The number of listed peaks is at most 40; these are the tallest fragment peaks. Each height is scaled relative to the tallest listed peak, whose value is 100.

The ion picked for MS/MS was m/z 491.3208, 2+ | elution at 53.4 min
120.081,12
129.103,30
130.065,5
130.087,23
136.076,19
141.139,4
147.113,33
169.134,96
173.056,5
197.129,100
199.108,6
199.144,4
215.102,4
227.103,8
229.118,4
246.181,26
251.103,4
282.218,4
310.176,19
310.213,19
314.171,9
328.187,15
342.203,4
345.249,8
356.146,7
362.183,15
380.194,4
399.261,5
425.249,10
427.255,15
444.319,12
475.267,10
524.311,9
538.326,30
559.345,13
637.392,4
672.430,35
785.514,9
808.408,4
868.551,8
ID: (+26.02)-LGILDVVVK (80%)
Peak labels: 197.13 = b2, 169.13 = a2, 672.43 = y6, 147.11 = y1, 538.33 = b5, 129.10 = y1-H2O, 246.18 = y2, 130.09 = y1-NH3, 310.21 = b3, 328.19 = int(LDV), 427.26 = int(LDVV), 559.35 = y5, 444.32 = y4, 785.51 = y7, 314.17 = int(DVV), 345.25 = y3, 282.22 = a3, 215.10 = int(DV), 342.20 = int(ILD), 229.12 = int(LD), 199.14 = int(VV), 637.39 = b6

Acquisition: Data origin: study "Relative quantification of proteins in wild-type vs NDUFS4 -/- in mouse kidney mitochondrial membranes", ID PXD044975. The sample is from Mus musculus. Sample conditions: material: kidney mitochondrial membranes; genotype: wild type; health: healthy; time: age 4-5 weeks. Cleavage enzyme: trypsin. How were the spectra acquired? On Q Exactive HF, using HCD.